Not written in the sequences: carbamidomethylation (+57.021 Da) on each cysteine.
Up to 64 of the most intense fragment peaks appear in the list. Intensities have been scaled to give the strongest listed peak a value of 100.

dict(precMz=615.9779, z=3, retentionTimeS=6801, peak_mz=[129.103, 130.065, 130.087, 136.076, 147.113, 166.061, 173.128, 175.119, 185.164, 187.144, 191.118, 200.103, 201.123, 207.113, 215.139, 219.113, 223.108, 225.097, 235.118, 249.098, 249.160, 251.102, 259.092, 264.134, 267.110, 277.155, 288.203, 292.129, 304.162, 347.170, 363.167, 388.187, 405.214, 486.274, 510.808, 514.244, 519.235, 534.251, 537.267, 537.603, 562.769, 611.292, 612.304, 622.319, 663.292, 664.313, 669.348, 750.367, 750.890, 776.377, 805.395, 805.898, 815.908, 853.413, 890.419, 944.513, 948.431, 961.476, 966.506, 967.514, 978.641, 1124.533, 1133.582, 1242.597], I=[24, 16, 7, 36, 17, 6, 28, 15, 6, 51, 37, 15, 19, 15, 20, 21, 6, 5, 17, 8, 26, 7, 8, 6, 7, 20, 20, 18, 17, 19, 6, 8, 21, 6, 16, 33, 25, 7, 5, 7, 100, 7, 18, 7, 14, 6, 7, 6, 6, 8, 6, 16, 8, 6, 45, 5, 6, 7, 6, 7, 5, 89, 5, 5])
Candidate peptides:
#1 FAQYLVPHNLETEER | 0.99
Theoretical neutral mass: 1844.9057 Da; Matched intensity: 60%; Backbone bonds with an ion: 11 of 14; From protein: Sister chromatid cohesion protein PDS5 homolog A (PDS5A, Q29RF7); Neutral mass: 1844.912 Da; Stretches of unproven order: F1-A2, Y4-L5, T12-E13
Peak assignments:
mz,ion
175.119,y1
304.162,y2
534.251,y4
663.292,y5
776.377,y6
890.419,y7
514.244,y8++
1124.533,y9
562.769,y9++
612.304,y10++
750.367,y12++
219.113,b2
347.170,b3
805.395,y13-H2O++
805.898,y13-NH3++
191.118,a2
200.103,internal-AQ
235.118,internal-PH
249.160,internal-YL-CO
259.092,internal-EE
264.134,internal-QY-CO
277.155,internal-YL
292.129,internal-QY
363.167,internal-AQY
405.214,internal-QYL
136.076,Y immonium

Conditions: The sample was sourced from Homo sapiens. Conditions of this sample: material: peripheral blood mononuclear cell nuclear extract; treatment: none (nuclear proteome); extract: nuclear extract, FASP digest; method: label-free, SAX fractionation; fraction: SAX pH 5. Fragmented using HCD.